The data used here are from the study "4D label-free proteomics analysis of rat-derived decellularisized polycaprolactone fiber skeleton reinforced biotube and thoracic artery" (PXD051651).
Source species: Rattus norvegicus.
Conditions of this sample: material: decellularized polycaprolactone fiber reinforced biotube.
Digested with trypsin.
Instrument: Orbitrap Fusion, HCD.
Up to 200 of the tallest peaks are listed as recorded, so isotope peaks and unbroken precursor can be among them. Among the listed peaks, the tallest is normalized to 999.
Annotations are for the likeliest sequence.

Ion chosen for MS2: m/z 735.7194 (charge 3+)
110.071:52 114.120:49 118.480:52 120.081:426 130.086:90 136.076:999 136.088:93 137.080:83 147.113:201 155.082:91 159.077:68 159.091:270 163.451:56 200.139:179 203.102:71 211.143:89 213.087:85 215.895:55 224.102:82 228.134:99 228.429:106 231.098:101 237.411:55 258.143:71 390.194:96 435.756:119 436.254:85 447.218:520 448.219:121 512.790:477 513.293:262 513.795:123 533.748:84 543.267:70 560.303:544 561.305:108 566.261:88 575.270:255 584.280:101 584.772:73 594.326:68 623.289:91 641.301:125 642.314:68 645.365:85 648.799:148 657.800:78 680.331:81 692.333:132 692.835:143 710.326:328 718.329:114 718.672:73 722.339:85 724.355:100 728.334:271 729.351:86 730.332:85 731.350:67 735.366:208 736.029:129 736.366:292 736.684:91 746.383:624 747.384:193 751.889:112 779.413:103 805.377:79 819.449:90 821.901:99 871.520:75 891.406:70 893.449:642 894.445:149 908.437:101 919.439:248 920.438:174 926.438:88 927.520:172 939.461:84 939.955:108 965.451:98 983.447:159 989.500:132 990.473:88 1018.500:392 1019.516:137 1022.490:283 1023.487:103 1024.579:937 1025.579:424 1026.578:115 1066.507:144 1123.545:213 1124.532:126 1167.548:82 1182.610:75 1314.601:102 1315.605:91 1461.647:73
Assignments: y1 at 147.11; y8^2 at 435.76; y9 at 927.52; y10 at 1024.58; y10^2 at 512.79; y11^2 at 594.33; b6 at 645.37; b7 at 805.38; b8 at 919.44; b9 at 1018.50; y1-NH3 at 130.09; imm. Y at 136.08; imm. Y+i at 137.08; y8^2+i at 436.25; y10^2+i at 513.29; y10^2+2i at 513.80; b8+i at 920.44; y10+i at 1025.58; y10+2i at 1026.58
Peptide: YPGITLC[Carbamidomethyl]NVYPGPVQSNVVK [90%]
Calculated mass: 2204.1300 Da
Mass error: +2.9 ppm
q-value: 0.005
Source protein: Dehydrogenase/reductase 7 (Dhrs7, D4A0T8)
Location: 224-243
Order not fixed by the main ion series: Y1-L6, P13-V19
Probable co-eluting peptide: EGFGHLSPTGTTEFWLGNEK/3 at m/z 736.35, with y4 at 447.22; y5 at 560.30; b6 at 641.30; b7 at 728.33; y6 at 746.38; y7 at 893.45; b9 at 926.44; y8 at 1022.49; y9 at 1123.55; b13 at 1314.60